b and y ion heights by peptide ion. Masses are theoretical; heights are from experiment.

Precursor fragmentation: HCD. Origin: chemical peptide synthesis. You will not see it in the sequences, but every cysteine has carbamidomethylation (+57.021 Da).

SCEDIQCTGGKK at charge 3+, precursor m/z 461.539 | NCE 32
147.113:19 (y1)
245.653:5 (y5²⁺)
248.070:70 (b2)
275.208:11 (y2)
325.668:9 (y6²⁺)
332.229:10 (y3)
377.113:15 (b3)
389.251:59 (y4)
389.697:9 (y7²⁺)
446.239:18 (y8²⁺)
490.298:67 (y5)
492.139:67 (b4)
503.753:15 (y9²⁺)
568.274:27 (y10²⁺)
605.224:19 (b5)
648.290:13 (y11²⁺)
650.329:100 (y6)
733.282:3 (b6)
778.388:37 (y7)
891.472:11 (y8)
1006.499:8 (y9)

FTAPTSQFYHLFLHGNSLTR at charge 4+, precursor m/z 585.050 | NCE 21
175.119:1 (y1)
249.123:25 (b2)
320.160:3 (b3)
392.707:1 (y7²⁺)
432.239:1 (y11³⁺)
476.283:1 (y4)
486.593:1 (y12³⁺)
522.783:1 (y9²⁺)
564.284:1 (b14³⁺)
578.302:1 (y14³⁺)
579.325:1 (y10²⁺)
607.313:2 (y15³⁺)
640.995:4 (y16³⁺)
647.347:2 (y6)
647.854:1 (y11²⁺)
673.346:100 (y17³⁺)
697.025:97 (y18³⁺)
729.386:1 (y12²⁺)
730.708:13 (y19³⁺)
733.352:1 (b7)
784.406:1 (y7)
802.920:1 (y13²⁺)
866.950:1 (y14²⁺)
910.466:1 (y15²⁺)
1009.516:1 (y17²⁺)

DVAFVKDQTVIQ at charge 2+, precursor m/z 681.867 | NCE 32
147.076:100 (y1)
215.103:30 (b2)
260.160:66 (y2)
286.140:34 (b3)
433.208:27 (b4)
502.756:4 (b9²⁺)
532.277:13 (b5)
539.301:1 (y9²⁺)
552.290:1 (b10²⁺)
660.372:4 (b6)
775.398:6 (b7)
831.457:8 (y7)
903.457:8 (b8)
930.525:6 (y8)
1004.505:20 (b9)
1077.594:4 (y9)
1103.573:15 (b10)
1148.631:3 (y10)
1216.657:4 (b11)

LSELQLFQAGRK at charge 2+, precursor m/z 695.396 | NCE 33
147.113:50 (y1)
201.123:35 (b2)
330.166:47 (b3)
360.235:11 (y3)
431.272:22 (y4)
443.250:18 (b4)
530.817:19 (y9²⁺)
559.331:31 (y5)
571.309:17 (b5)
595.338:22 (y10²⁺)
638.854:25 (y11²⁺)
706.399:81 (y6)
819.484:100 (y7)
947.542:91 (y8)
1060.626:26 (y9)

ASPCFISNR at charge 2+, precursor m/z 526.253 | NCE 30
159.076:6 (b2)
175.119:2 (y1)
289.162:1 (y2)
376.194:9 (y3)
398.692:3 (y6²⁺)
447.219:100 (y7²⁺)
489.278:12 (y4)
490.735:3 (y8²⁺)
636.346:33 (y5)
796.377:24 (y6)
893.430:19 (y7)